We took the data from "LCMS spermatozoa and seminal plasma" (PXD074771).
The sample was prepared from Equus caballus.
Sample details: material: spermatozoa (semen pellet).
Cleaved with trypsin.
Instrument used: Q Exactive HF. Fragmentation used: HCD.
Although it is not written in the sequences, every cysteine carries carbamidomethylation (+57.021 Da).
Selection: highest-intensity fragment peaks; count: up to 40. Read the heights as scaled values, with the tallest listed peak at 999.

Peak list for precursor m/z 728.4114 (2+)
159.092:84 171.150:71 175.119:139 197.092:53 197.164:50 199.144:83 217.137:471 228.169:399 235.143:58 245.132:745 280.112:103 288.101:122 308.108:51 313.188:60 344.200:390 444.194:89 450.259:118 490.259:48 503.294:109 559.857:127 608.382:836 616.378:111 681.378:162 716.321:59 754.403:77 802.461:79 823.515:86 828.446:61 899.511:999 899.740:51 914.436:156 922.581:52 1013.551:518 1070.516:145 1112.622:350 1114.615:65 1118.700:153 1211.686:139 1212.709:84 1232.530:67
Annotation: y1 +R 175.119; y4 +TQV 503.294; y5 +L 616.378; y6 +W 802.461; y7 +P 899.511; y7++ 450.259; y8 +N 1013.551; y9 +V 1112.622; y10 +V 1211.686; b2 +ML 245.132; b3 +V 344.200; a2 217.137; int. VV-CO 171.150; int. VV 199.144; int. VVN 313.188; W immonium 159.092
Call: MLVVNPWLTQVR 99%
PTMs: none
Chemical formula: C67H110N18O16S
Error: +1.0 ppm
Explained intensity: 59%
From protein: Low-density lipoprotein receptor-related protein 2 (LRP2, F6ZGI6)
Precursor neutral mass: 1454.808 Da